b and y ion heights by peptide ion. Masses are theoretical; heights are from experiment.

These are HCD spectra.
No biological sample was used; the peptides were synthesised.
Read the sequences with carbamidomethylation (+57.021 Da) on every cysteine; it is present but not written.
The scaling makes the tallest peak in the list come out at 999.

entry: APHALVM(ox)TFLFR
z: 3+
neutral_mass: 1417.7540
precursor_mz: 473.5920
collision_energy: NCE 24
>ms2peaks
169.097, 23 <b2>
175.119, 53 <y1>
218.139, 15 <y3²⁺>
245.642, 3 <b5²⁺>
291.674, 47 <y4²⁺>
295.176, 23 <b6²⁺>
306.156, 27 <b3>
322.187, 426 <y2>
342.197, 45 <y5²⁺>
368.694, 137 <b7²⁺>
377.193, 22 <b4>
415.715, 33 <y6²⁺>
419.218, 121 <b8²⁺>
435.271, 999 <y3>
465.249, 21 <y7²⁺>
490.277, 82 <b5>
492.752, 54 <b9²⁺>
521.791, 3 <y8²⁺>
549.294, 16 <b10²⁺>
582.340, 333 <y4>
589.346, 181 <b6>
625.839, 15 <y10²⁺>
674.366, 8 <y11²⁺>
683.388, 347 <y5>
736.381, 80 <b7>
830.423, 42 <y6>
837.429, 134 <b8>
984.497, 34 <b9>

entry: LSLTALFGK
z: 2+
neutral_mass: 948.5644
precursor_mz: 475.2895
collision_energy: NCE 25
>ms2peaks
147.113, 17 <y1>
201.123, 599 <b2>
204.134, 74 <y2>
314.207, 27 <b3>
351.203, 135 <y3>
375.231, 169 <y7²⁺>
415.255, 57 <b4>
418.747, 16 <y8²⁺>
464.287, 108 <y4>
486.292, 31 <b5>
535.324, 320 <y5>
636.372, 780 <y6>
749.456, 999 <y7>
836.488, 861 <y8>

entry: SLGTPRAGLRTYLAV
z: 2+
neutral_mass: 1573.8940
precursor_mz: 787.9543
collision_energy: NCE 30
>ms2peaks
189.123, 700 <y2>
201.123, 854 <b2>
258.145, 502 <b3>
359.193, 226 <b4>
505.299, 738 <b10²⁺>
566.318, 266 <y5>
608.862, 818 <y11²⁺>
612.346, 312 <b6>
687.896, 367 <y13²⁺>
693.896, 465 <b13²⁺>
729.415, 999 <b14²⁺>
744.438, 217 <y14²⁺>
892.525, 224 <y8>
963.562, 520 <y9>

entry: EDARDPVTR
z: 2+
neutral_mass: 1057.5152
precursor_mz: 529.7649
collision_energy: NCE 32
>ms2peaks
175.119, 131 <y1>
276.167, 22 <y2>
375.235, 11 <y3>
407.730, 999 <y7²⁺>
465.244, 53 <y8²⁺>
472.215, 20 <b4>
472.288, 362 <y4>
587.242, 202 <b5>
684.295, 13 <b6>
783.363, 30 <b7>
884.411, 31 <b8>

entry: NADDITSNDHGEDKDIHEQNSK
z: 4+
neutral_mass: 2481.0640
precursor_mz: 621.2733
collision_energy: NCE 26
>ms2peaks
147.113, 25 <y1>
186.087, 295 <b2>
301.114, 43 <b3>
371.678, 39 <y6²⁺>
416.141, 67 <b4>
428.220, 176 <y7²⁺>
476.246, 13 <y4>
485.733, 22 <y8²⁺>
512.906, 20 <y13³⁺>
529.225, 19 <b5>
549.781, 55 <y9²⁺>
589.263, 35 <y15³⁺>
605.289, 49 <y5>
607.294, 29 <y10²⁺>
618.273, 181 <y16³⁺>
630.273, 10 <b6>
651.956, 539 <y17³⁺>
689.651, 193 <y18³⁺>
700.326, 48 <y12²⁺>
727.993, 332 <y19³⁺>
742.348, 36 <y6>
766.335, 999 <y20³⁺>
768.856, 82 <y13²⁺>
790.014, 144 <y21³⁺>
814.327, 25 <b15²⁺>
826.369, 11 <y14²⁺>
855.432, 11 <y7>
883.390, 44 <y15²⁺>
926.906, 88 <y16²⁺>
970.459, 19 <y8>
977.430, 201 <y17²⁺>

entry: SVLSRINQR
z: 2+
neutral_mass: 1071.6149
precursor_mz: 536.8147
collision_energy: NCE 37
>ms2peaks
175.119, 816 <y1>
187.108, 999 <b2>
300.192, 135 <b3>
303.178, 115 <y2>
343.706, 49 <y5²⁺>
387.222, 140 <y6²⁺>
387.224, 140 <b4>
417.220, 270 <y3>
443.764, 162 <y7²⁺>
493.299, 52 <y8²⁺>
530.305, 533 <y4>
543.325, 277 <b5>
656.409, 70 <b6>
770.452, 231 <b7>
773.438, 80 <y6>
886.522, 60 <y7>
898.510, 254 <b8>

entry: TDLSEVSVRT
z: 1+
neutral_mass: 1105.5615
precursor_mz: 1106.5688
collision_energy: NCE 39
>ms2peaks
217.082, 999 <b2>
276.167, 164 <y2>
330.166, 706 <b3>
375.235, 127 <y3>
417.198, 334 <b4>
462.267, 129 <y4>
546.241, 233 <b5>
561.336, 358 <y5>
645.309, 90 <b6>
690.378, 48 <y6>
732.341, 36 <b7>
777.410, 47 <y7>
890.494, 752 <y8>
987.511, 139 <b9>
1005.521, 764 <y9>

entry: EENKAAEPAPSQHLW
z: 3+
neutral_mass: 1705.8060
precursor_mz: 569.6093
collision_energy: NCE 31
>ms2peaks
205.097, 94 <y1>
259.092, 39 <b2>
318.181, 69 <y2>
373.135, 5 <b3>
384.195, 689 <y6²⁺>
386.677, 21 <b7²⁺>
419.714, 15 <y7²⁺>
435.204, 77 <b8²⁺>
455.240, 175 <y3>
468.240, 141 <y8²⁺>
470.722, 14 <b9²⁺>
501.230, 24 <b4>
572.267, 42 <b5>
583.299, 37 <y4>
643.305, 75 <b6>
670.331, 160 <y5>
695.323, 31 <b13²⁺>
724.868, 7 <y13²⁺>
767.383, 999 <y6>
772.347, 300 <b7>
838.421, 88 <y7>
869.400, 6 <b8>
935.473, 120 <y8>
940.437, 89 <b9>

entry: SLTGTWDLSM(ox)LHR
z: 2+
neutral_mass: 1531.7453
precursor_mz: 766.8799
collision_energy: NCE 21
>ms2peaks
175.119, 410 <y1>
201.123, 225 <b2>
302.171, 142 <b3>
312.178, 138 <y2>
425.262, 114 <y3>
460.240, 134 <b5>
587.787, 129 <y9²⁺>
616.298, 230 <y10²⁺>
646.320, 201 <b6>
659.329, 355 <y5>
666.822, 999 <y11²⁺>
723.364, 135 <y12²⁺>
761.346, 240 <b7>
772.413, 260 <y6>
887.440, 265 <y7>
1073.520, 391 <y8>
1174.567, 124 <y9>
1221.582, 125 <b11>
1231.589, 146 <y10>
1358.641, 140 <b12>

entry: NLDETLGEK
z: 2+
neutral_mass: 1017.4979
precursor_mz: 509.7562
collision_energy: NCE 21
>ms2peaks
147.113, 102 <y1>
228.134, 341 <b2>
333.177, 62 <y3>
343.161, 27 <b3>
446.261, 25 <y4>
452.735, 73 <y8²⁺>
472.204, 8 <b4>
547.309, 50 <y5>
573.251, 5 <b5>
676.351, 128 <y6>
791.378, 999 <y7>
904.462, 38 <y8>

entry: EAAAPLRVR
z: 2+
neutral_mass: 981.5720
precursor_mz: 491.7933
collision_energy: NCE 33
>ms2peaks
175.119, 613 <y1>
201.087, 525 <b2>
272.124, 607 <b3>
274.187, 104 <y2>
320.716, 423 <y5²⁺>
343.161, 79 <b4>
356.235, 285 <y6²⁺>
391.753, 334 <y7²⁺>
427.272, 999 <y8²⁺>
430.288, 23 <y3>
543.373, 35 <y4>
640.425, 777 <y5>
709.399, 184 <b7>
711.462, 188 <y6>
782.500, 250 <y7>
808.468, 109 <b8>
853.537, 46 <y8>